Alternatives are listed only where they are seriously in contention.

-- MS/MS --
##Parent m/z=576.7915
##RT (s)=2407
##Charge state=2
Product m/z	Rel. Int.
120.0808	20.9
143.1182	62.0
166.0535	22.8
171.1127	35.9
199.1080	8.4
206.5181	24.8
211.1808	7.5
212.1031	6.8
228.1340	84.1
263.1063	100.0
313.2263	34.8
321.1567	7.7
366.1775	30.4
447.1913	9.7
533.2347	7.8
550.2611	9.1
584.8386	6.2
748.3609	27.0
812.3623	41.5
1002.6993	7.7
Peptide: GIGLPGPNPSPM(ox)
P(correct): 95%
Close rivals: GIGLPGPNPSP(ox)M (confidence 5%)
PTMs: oxidation on M12
Molecular formula: C50H81N13O16S
Share of listed intensity explained: 79%
Species: Homo sapiens
Neutral mass: 1151.568 Da
Specificity: one end was not made by the enzyme
Assigned peaks (top candidate):
ion	m/z
y1+	166.0535
y2+	263.1063
y4+	447.1913
y8+	812.3623
b2+	171.1127
b3+	228.1340
y2-CH4SO+	199.1080
y8-CH4SO+	748.3609
a2+	143.1182
int(PN)	212.1031
int(PGPN)	366.1775
int(PGPNPS)	550.2611

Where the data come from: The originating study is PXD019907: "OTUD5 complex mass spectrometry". The sample was obtained from Homo sapiens. Conditions of this sample: strain: Hep3B; material: nuclear extract; genotype: stable Flag-OTUD5 overexpression; treatment: bait: Flag-OTUD5; medium: DMEM with 10% FBS; extract: anti-Flag M2 immunoprecipitation. Cleaved with trypsin. The mass spectrometer used was Q Exactive HF, with HCD as the fragmentation method.